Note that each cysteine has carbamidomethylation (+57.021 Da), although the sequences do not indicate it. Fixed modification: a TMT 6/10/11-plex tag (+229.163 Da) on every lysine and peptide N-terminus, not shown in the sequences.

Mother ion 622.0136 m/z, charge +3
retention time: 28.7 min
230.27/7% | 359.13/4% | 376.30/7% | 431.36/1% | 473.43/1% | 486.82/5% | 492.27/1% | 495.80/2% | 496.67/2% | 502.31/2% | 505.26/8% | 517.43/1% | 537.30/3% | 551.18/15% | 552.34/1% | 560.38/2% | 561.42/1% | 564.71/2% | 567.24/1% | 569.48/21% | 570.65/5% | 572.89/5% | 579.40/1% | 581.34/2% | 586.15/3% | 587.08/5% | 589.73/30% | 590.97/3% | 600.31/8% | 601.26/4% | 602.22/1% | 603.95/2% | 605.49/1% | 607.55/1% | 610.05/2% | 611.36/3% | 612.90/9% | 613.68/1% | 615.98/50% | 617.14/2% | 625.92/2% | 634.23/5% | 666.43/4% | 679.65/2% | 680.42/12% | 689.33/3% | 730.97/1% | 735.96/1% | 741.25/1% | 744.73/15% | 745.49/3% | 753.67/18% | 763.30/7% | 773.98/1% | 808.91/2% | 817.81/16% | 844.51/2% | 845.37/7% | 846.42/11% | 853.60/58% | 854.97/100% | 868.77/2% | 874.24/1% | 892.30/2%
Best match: EQQKEEEEK (0.99)
Mods: only the fixed ones
Chemical formula: C71[13C]12H137N16[15N]3O28
Monoisotopic mass: 1863.0194 Da
Explained intensity: 16%
Backbone bonds with an ion: 7 of 8
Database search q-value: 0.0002
Source protein: Motile sperm domain-containing protein 1 (Mospd1, Q8VEL0)
Protein positions: 123-131
Organism: Mus musculus
Peak labels:
230.27/7% <unknown> | 359.13/4% <unknown> | 376.30/7% <y1> | 431.36/1% <unknown> | 473.43/1% <unknown> | 486.82/5% <b4(2+)> | 492.27/1% <unknown> | 495.80/2% <unknown> | 496.67/2% <unknown> | 502.31/2% <unknown> | 505.26/8% <y2> | 517.43/1% <unknown> | 537.30/3% <unknown> | 551.18/15% <b5(2+)> | 552.34/1% <unknown> | 560.38/2% <unknown> | 561.42/1% <unknown> | 564.71/2% <unknown> | 567.24/1% <unknown> | 569.48/21% <unknown> | 570.65/5% <unknown> | 572.89/5% <unknown> | 579.40/1% <unknown> | 581.34/2% <unknown> | 586.15/3% <unknown> | 587.08/5% <unknown> | 589.73/30% <unknown> | 590.97/3% <unknown> | 600.31/8% <unknown> | 601.26/4% <unknown> | 602.22/1% <unknown> | 603.95/2% <unknown> | 605.49/1% <unknown> | 607.55/1% <unknown> | 610.05/2% <unknown> | 611.36/3% <unknown> | 612.90/9% <unknown> | 613.68/1% <unknown> | 615.98/50% <unknown> | 617.14/2% <unknown> | 625.92/2% <unknown> | 634.23/5% <y3> | 666.43/4% <unknown> | 679.65/2% <unknown> | 680.42/12% <b7(2+) or y7-H2O(2+)> | 689.33/3% <y7(2+)> | 730.97/1% <unknown> | 735.96/1% <unknown> | 741.25/1% <unknown> | 744.73/15% <unknown> | 745.49/3% <unknown> | 753.67/18% <y8(2+)> | 763.30/7% <y4> | 773.98/1% <unknown> | 808.91/2% <unknown> | 817.81/16% <unknown> | 844.51/2% <unknown> | 845.37/7% <unknown> | 846.42/11% <unknown> | 853.60/58% <unknown> | 854.97/100% <unknown> | 868.77/2% <unknown> | 874.24/1% <unknown> | 892.30/2% <unknown>

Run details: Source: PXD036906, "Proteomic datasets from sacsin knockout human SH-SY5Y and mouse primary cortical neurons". Sample organism: Mus musculus. The proteins were cleaved with trypsin. The method of fragmentation was CID. Low-resolution MS/MS; allow 0.5 m/z on fragment masses.